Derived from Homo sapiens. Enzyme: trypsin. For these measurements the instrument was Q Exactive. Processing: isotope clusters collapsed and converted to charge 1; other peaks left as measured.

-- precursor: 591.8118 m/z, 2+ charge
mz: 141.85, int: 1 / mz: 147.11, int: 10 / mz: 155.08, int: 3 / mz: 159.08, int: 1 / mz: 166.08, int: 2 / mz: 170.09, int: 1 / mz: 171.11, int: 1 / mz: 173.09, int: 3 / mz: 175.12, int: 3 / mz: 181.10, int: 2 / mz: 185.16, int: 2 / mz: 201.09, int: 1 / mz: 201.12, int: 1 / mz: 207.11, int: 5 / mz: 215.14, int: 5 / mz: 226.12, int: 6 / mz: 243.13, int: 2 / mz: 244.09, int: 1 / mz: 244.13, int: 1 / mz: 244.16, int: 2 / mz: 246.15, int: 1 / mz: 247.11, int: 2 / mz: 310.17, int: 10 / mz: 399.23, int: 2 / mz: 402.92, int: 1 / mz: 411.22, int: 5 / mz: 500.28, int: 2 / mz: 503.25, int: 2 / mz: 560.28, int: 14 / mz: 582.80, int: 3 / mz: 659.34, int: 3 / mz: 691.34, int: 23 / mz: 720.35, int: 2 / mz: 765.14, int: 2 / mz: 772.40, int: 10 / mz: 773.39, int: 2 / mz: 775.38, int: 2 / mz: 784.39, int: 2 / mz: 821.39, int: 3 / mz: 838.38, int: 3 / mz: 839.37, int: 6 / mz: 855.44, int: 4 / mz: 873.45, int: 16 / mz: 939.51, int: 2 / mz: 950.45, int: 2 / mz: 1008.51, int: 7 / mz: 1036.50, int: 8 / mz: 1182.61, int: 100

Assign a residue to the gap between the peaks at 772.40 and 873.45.
Spacing 101.05 -> threonine (T), residue mass 101.05.

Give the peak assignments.
m/z 147.11: y1
m/z 310.17: y2
m/z 411.22: y3
m/z 784.39: y6
m/z 243.13: b2
m/z 399.23: b3
m/z 772.40: b6
m/z 873.45: b7
m/z 1036.50: b8
m/z 855.44: b7-H2O
m/z 215.14: a2
m/z 1008.51: a8
m/z 582.80: precursor-H2O++
m/z 1182.61: precursor

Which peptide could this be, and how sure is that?
1) IERPFETYK	98%

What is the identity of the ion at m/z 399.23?
That peak, m/z 399.23, is b3: the first 3 residues (IER), charge 1+.

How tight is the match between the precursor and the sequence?
The error is +0.8 ppm relative to the theoretical m/z of 591.8113.

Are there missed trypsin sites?
None present.